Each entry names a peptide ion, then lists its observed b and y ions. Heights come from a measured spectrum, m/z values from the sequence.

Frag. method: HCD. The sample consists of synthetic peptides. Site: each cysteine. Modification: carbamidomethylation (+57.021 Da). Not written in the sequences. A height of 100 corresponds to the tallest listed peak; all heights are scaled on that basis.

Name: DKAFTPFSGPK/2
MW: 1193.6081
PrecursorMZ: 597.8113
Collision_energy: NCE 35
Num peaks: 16
147.113 6 y1
244.129 40 b2
244.166 20 y2
301.187 31 y3
315.166 38 b3
316.674 1 y6++
388.219 37 y4
462.235 6 b4
476.250 2 y9++
535.287 8 y5
540.298 9 y10++
563.282 3 b5
632.340 100 y6
733.388 44 y7
880.456 56 y8
951.493 69 y9

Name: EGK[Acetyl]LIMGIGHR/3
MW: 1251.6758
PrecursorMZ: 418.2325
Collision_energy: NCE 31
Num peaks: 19
156.593 3 y2++
175.119 23 y1
185.103 6 y3++
241.645 4 y4++
270.156 8 y5++
312.178 7 y2
335.676 12 y6++
357.177 23 b3
369.199 72 y3
392.218 5 y7++
448.760 2 y8++
470.261 10 b4
471.260 1 b9++
482.283 16 y4
539.305 100 y5
583.345 4 b5
670.345 57 y6
783.429 7 y7
896.513 2 y8

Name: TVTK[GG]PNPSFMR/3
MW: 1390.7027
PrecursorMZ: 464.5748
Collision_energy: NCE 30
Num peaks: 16
175.119 16 y1
201.123 30 b2
302.171 3 b3
306.159 4 y2
319.160 31 y5++
424.708 6 y7++
453.228 27 y3
540.260 30 y4
544.309 4 b4
545.777 8 y8++
596.301 5 y9++
637.313 85 y5
641.362 3 b5
751.356 6 y6
755.405 5 b6
848.408 100 y7

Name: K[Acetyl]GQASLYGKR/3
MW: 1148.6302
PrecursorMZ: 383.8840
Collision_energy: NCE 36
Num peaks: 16
175.119 66 y1
180.621 2 y3++
228.134 17 b2
262.153 8 y4++
303.214 7 y2
318.695 2 y5++
356.193 36 b3
360.235 85 y3
362.211 2 y6++
397.730 1 y7++
427.230 15 b4
514.262 4 b5
523.299 100 y4
636.383 23 y5
723.415 28 y6
794.452 26 y7

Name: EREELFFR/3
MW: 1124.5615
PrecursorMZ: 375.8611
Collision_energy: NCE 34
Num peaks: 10
175.119 56 y1
235.132 5 y3++
286.151 15 b2
322.187 91 y2
415.194 21 b3
469.256 100 y3
498.767 2 y7++
544.236 85 b4
582.340 9 y4
657.320 12 b5

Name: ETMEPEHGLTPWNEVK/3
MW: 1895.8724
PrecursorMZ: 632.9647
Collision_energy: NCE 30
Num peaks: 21
147.113 21 y1
231.098 10 b2
246.181 26 y2
362.138 4 b3
375.224 5 y3
386.703 35 y6++
437.227 4 y7++
489.267 17 y4
590.809 61 y10++
655.330 5 y11++
675.346 17 y5
703.857 100 y12++
768.378 15 y13++
772.399 93 y6
833.898 20 y14++
873.446 27 y7
884.422 5 y15++
986.531 9 y8
1043.552 36 y9
1180.611 8 y10
1406.706 1 y12

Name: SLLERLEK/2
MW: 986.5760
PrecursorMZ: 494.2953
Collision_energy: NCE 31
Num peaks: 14
147.113 12 y1
201.123 27 b2
276.155 2 y2
314.207 3 b3
389.239 2 y3
394.237 17 y6++
450.779 13 y7++
545.341 10 y4
599.351 6 b5
674.383 37 y5
712.435 4 b6
787.467 100 y6
841.478 19 b7
900.551 2 y7

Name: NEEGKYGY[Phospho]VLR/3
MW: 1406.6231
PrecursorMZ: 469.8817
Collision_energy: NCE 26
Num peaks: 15
175.119 8 y1
194.139 3 y3++
244.093 13 b2
288.203 14 y2
344.165 10 y5++
373.135 3 b3
387.271 14 y3
425.697 9 y6++
489.744 11 y7++
518.255 100 y8++
582.776 37 y9++
630.301 10 y4
647.297 10 y10++
687.323 26 y5
850.386 32 y6

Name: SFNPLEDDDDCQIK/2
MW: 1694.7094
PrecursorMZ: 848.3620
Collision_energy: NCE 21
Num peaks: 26
147.113 7 y1
235.108 16 b2
260.197 3 y2
349.151 18 b3
388.255 2 y3
446.203 4 b4
548.286 3 y4
559.287 7 b5
625.764 2 y10++
663.313 4 y5
674.290 100 y11++
688.330 11 b6
731.312 76 y12++
778.340 6 y6
803.357 2 b7
804.846 1 y13++
893.367 8 y7
918.384 1 b8
1008.394 26 y8
1137.436 22 y9
1148.438 1 b10
1250.521 5 y10
1347.573 54 y11
1436.527 2 b12
1461.616 4 y12
1549.611 3 b13

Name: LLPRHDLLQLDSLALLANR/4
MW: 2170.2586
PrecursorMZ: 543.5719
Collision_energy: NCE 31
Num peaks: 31
175.119 9 y1
227.175 10 b2
237.145 10 y4++
289.162 11 y2
293.687 8 y5++
329.206 2 y6++
360.199 86 y3
366.711 2 b6++
423.253 5 b7++
438.922 1 b11+++
467.933 4 b12+++
473.283 100 y4
479.795 5 b8++
543.319 8 y10++
543.825 47 b9++
586.367 61 y5
600.367 19 b10++
617.388 1 b5
657.404 39 y6
657.880 50 b11++
701.396 85 b12++
732.415 7 b6
757.938 27 b13++
770.488 2 y7
793.457 60 b14++
845.499 5 b7
849.999 9 b15++
857.520 3 y8
958.583 10 b8
972.547 2 y9
1086.642 5 b9

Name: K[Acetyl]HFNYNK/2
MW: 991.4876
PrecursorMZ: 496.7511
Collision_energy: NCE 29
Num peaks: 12
147.113 51 y1
261.156 29 y2
308.172 100 b2
411.698 29 y6++
424.219 9 y3
455.240 28 b3
538.262 23 y4
569.283 25 b4
685.330 52 y5
732.346 48 b5
822.389 24 y6
846.389 25 b6

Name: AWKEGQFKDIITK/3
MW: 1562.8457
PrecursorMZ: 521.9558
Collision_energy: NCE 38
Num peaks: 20
147.113 100 y1
248.160 72 y2
258.124 21 b2
295.181 3 y5++
361.245 13 y3
386.219 4 b3
432.763 3 y7++
474.329 9 y4
515.261 4 b4
525.303 13 y9++
545.769 8 b9++
572.283 5 b5
589.356 17 y5
589.824 9 y10++
602.311 3 b10++
653.872 23 y11++
717.451 9 y6
746.912 4 y12++
864.519 8 y7
1049.599 5 y9